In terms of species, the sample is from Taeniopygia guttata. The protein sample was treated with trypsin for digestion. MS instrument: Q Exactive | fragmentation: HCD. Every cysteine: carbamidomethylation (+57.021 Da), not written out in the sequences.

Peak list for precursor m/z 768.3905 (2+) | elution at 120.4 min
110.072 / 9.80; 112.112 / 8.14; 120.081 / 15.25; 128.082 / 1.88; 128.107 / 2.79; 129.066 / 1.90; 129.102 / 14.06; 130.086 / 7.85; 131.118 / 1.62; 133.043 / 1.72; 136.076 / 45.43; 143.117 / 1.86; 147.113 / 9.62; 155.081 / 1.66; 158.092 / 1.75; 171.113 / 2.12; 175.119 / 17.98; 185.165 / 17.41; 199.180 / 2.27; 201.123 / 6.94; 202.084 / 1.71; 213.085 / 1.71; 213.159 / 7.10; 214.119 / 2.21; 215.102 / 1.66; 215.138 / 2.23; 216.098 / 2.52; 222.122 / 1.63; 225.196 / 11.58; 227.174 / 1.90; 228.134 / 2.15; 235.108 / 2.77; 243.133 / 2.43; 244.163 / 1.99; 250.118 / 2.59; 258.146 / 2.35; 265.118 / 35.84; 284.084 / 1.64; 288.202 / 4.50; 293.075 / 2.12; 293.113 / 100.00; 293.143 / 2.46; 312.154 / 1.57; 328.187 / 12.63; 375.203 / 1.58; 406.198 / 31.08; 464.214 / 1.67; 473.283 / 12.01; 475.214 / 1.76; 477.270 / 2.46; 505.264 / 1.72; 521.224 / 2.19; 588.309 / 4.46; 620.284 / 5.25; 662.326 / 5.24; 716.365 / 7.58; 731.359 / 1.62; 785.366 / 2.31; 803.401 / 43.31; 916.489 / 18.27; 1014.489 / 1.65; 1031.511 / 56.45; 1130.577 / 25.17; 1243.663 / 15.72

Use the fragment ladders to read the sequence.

The neutral mass calculated from the precursor m/z 768.3905 and charge 2+ is 1534.766 Da.

y series read C-terminus first; origin at water plus a proton (19.018):
y1 175.119: +156.101 = R
y2 288.202: +113.083 = L/I
y4 473.283: +185.081 = possibly A + N, or G + Q (order not shown)
y5 588.309: +115.026 = D
y6 716.365: +128.056 = Q
y7 803.401: +87.036 = S
y8 916.489: +113.088 = L/I
y9 1031.511: +115.022 = D
y10 1130.577: +99.066 = V
y11 1243.663: +113.086 = L/I
From the end of the y ladder to the whole peptide (MH+): 292.11 = possibly E + Y (order not shown)

b ions, from the N-terminus, starting at a proton (1.007):
b2 293.113: +292.106 = possibly E + Y (order not shown)
b3 406.198: +113.085 = L/I
b4 505.264: +99.066 = V

Putting the steps together: [292.106]LVDLSQD[185.081]LR. This is not a full sequence. L stands for leucine or isoleucine, which have the same mass.

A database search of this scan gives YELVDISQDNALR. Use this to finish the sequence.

YE weighs 292.106, for the gap of 292.106.
NA weighs 185.080, for the gap of 185.081.
Peptide mass: 1534.763 Da (calculated).

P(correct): 0.99
Matched peaks: 175.119: y1+, 288.202: y2+, 473.283: y4+, 588.309: y5+, 716.365: y6+, 803.401: y7+, 916.489: y8+, 1031.511: y9+, 1130.577: y10+, 1243.663: y11+, 293.113: b2+, 406.198: b3+, 505.264: b4+, 158.092: y1-NH3+, 1014.489: y9-NH3+, 265.118: a2+, 477.270: a4+, 185.165: int LV-CO, 201.123: int IS, 213.159: int LV, 215.102: int VD, 215.138: int EL-CO, 216.098: int SQ, 243.133: int EL, 328.187: int LVD, 136.076: Imm-Y